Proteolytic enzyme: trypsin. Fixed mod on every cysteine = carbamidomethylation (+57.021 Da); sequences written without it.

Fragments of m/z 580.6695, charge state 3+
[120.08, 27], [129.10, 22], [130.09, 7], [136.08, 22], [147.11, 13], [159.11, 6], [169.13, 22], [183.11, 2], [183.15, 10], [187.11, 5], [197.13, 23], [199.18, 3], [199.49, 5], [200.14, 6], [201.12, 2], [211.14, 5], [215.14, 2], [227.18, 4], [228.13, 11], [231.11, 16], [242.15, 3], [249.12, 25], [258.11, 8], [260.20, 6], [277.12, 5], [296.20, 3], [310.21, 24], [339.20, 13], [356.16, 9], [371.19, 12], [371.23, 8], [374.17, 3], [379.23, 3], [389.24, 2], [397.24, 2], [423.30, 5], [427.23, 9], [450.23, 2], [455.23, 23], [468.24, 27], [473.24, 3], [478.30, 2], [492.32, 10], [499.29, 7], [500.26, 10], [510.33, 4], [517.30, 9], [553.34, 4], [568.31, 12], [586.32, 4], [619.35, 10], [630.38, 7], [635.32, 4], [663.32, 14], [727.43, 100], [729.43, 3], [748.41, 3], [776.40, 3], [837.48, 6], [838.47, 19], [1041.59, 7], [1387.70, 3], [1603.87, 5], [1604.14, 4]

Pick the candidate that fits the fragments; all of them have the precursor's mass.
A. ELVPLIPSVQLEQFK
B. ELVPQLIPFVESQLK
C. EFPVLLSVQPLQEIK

(C)
Matching the b and y ions to the spectrum gives 1 for A, 2 for B and 11 for C.

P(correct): 0.99
Peak annotations: {"120.08": "immonium F", "129.10": "y1-H2O", "130.09": "y1-NH3", "147.11": "y1", "159.11": "int SV-CO", "169.13": "int PV-CO", "183.11": "int LS-H2O", "183.15": "int PL-CO", "187.11": "int SV", "197.13": "int PV", "199.18": "int LL-CO", "200.14": "int VQ-CO", "201.12": "int LS", "211.14": "int PL", "227.18": "int LL", "228.13": "int VQ", "242.15": "int LQ", "249.12": "a2", "258.11": "int QE", "260.20": "y2", "277.12": "b2", "310.21": "int PVL", "339.20": "int QPL", "356.16": "b3-H2O", "371.19": "int LQE", "371.23": "y3-H2O", "374.17": "b3", "389.24": "y3", "423.30": "int PVLL", "455.23": "b4-H2O", "468.24": "int PLQE", "473.24": "b4", "499.29": "y4-H2O", "510.33": "int PVLLS", "517.30": "y4", "568.31": "b5-H2O", "586.32": "b5", "630.38": "y5", "727.43": "y6", "837.48": "y7-H2O", "838.47": "y7-NH3", "1041.59": "y9"}